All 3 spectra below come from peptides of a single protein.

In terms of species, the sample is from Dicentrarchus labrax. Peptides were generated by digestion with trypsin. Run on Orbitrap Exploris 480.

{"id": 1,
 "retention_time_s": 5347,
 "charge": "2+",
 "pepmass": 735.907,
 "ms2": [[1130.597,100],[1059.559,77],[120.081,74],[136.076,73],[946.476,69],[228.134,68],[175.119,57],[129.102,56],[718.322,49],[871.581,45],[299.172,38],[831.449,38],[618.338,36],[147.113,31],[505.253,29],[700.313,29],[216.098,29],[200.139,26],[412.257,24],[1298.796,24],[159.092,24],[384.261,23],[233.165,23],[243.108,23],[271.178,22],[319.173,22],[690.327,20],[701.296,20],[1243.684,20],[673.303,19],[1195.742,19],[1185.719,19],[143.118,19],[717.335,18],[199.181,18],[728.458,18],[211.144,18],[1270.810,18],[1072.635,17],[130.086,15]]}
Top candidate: GGIIAIDNVLWSGR
P(correct): 99%
Assignments: 159.092 imm. W, 175.119 y(1), 200.139 a(3), 228.134 b(3), 319.173 y(3), 384.261 a(5), 412.257 b(5), 505.253 y(4), 618.338 y(5), 831.449 y(7), 946.476 y(8), 1059.559 y(9), 1130.597 y(10), 1243.684 y(11)

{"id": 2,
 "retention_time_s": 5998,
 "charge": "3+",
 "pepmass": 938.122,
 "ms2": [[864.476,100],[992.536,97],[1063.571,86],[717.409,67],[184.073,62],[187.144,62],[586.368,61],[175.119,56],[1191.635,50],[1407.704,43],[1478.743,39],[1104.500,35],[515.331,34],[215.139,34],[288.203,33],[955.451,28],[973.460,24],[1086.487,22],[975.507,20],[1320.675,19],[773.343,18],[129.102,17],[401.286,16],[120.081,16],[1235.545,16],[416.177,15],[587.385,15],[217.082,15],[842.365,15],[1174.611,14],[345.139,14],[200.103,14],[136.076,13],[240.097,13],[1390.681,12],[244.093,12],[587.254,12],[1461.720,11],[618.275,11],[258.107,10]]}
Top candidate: TLEDQWSIMMVASEQAQFMANLIR
P(correct): 99%
Assignments: 120.081 imm. F, 175.119 y(1), 187.144 a(2), 200.103 QA internal, 215.139 b(2), 217.082 SE internal, 240.097 EQ-H2O internal, 244.093 DQ internal, 258.107 EQ internal, 288.203 y(2), 345.139 SEQ internal, 401.286 y(3), 416.177 ASEQ internal, 515.331 y(4), 586.368 y(5), 717.409 y(6), 773.343 b(6), 842.365 b(7)-H2O, 864.476 y(7), 955.451 b(8)-H2O, 973.460 b(8), 975.507 y(8)-NH3, 992.536 y(8), 1063.571 y(9), 1086.487 b(9)-H2O, 1104.500 b(9), 1174.611 y(10)-NH3, 1191.635 y(10), 1235.545 b(10), 1320.675 y(11), 1390.681 y(12)-NH3, 1407.704 y(12), 1461.720 y(13)-NH3, 1478.743 y(13)

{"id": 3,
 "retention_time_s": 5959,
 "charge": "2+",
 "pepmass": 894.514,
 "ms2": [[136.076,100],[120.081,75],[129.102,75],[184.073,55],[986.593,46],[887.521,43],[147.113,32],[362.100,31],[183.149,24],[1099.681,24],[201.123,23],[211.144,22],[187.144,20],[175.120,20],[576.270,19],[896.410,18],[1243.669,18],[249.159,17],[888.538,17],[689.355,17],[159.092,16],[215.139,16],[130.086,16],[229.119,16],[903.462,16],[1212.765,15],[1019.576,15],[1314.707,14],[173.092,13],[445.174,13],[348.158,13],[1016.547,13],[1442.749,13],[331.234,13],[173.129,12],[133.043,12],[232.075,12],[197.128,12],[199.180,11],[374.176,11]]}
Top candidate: IDLSM[Oxidation]LIVGDGLTIAIK
P(correct): 99%
Assignments: 129.102 y(1)-H2O, 130.086 y(1)-NH3, 147.113 y(1), 201.123 a(2), 229.119 b(2), 331.234 y(3), 348.158 LSM[Oxidation] internal, 576.270 b(5), 689.355 b(6), 887.521 y(9), 986.593 y(10), 1099.681 y(11), 1212.765 y(12), 1243.669 b(12)

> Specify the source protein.
Catechol-O-methyltransferase domain containing 1 (comtd1, A0A8C4GUG2).

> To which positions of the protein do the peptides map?
TLEDQWSIMMVASEQAQFMANLIR (59-82), GGIIAIDNVLWSGR (188-201), IDLSMLIVGDGLTIAIK (228-244).

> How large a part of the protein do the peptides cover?
Together they cover 55 out of 245 residues (22%).